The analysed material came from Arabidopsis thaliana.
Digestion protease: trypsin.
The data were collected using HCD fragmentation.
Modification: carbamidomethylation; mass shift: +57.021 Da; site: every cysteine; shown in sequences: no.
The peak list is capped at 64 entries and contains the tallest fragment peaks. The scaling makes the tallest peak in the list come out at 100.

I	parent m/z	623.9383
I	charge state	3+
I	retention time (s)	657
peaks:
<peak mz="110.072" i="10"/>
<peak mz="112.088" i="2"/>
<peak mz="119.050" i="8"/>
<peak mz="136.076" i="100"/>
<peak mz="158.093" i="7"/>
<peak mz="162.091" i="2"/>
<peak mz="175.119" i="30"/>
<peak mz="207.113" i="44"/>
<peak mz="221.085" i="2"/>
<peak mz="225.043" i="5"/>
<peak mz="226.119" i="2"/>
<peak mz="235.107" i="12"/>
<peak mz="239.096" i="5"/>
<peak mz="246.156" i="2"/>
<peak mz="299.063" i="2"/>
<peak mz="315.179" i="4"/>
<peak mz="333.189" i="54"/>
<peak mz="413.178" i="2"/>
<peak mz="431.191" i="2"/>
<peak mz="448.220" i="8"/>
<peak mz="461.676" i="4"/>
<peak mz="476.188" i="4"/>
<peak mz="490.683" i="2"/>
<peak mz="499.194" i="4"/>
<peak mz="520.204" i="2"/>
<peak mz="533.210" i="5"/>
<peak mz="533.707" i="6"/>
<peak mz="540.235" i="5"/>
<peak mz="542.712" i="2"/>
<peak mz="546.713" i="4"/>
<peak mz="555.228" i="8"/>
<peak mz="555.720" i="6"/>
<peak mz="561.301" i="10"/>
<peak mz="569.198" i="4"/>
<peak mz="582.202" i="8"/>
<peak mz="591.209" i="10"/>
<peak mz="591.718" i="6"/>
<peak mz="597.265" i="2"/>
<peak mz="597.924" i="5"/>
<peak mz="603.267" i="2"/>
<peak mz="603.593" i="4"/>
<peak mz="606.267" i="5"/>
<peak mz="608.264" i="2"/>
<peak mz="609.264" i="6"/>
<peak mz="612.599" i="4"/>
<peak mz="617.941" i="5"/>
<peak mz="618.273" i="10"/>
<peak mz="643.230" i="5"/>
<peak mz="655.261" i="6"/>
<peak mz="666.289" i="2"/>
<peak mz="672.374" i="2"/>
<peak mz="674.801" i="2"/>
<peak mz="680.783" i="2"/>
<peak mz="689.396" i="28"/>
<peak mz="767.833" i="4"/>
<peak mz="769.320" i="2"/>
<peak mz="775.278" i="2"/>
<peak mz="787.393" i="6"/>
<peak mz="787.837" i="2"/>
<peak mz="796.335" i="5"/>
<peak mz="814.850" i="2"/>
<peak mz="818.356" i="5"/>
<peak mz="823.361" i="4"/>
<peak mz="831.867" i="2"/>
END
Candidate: unassigned
Observed mass: 1868.793 Da